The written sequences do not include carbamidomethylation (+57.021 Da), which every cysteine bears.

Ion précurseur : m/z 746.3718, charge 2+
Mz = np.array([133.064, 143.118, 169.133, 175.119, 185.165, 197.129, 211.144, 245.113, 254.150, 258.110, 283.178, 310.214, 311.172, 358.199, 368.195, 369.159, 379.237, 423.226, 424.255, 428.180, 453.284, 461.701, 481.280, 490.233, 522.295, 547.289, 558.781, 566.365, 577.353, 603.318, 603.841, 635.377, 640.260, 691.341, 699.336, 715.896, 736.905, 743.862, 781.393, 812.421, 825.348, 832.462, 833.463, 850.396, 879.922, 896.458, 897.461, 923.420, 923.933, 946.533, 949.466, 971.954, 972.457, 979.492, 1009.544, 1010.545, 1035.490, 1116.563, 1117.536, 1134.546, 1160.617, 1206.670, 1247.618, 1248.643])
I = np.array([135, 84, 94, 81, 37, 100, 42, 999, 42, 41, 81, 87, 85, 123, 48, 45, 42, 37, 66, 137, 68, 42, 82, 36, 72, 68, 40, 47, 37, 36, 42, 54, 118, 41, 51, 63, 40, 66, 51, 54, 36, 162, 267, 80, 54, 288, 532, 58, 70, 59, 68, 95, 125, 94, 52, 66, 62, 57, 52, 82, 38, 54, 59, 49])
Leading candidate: NAPQSDPDPLVLPE
Est. probability: 0.90
Modified residues: none; Monoisotopic mass: 1490.7253 Da; Error: +2.5 ppm; Organism: Mycobacterium tuberculosis; Measured neutral mass: 1490.729 Da
Marked peaks: y2 at 245.113, internal-PLV at 310.214, y3 at 358.199, internal-PDPL at 423.226, internal-PQSD at 428.180, internal-PDPLV at 522.295, internal-PDPLVL at 635.377, internal-PQSDPD at 640.260, b8 at 825.348, b10 at 1035.490, b11-NH3 at 1117.536, b11 at 1134.546, b12 at 1247.618

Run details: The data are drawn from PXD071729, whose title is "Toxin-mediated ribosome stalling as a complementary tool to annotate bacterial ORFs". The sample analysed here came from Mycobacterium tuberculosis H37Rv. The proteins had been digested by trypsin. Measured on Orbitrap Eclipse.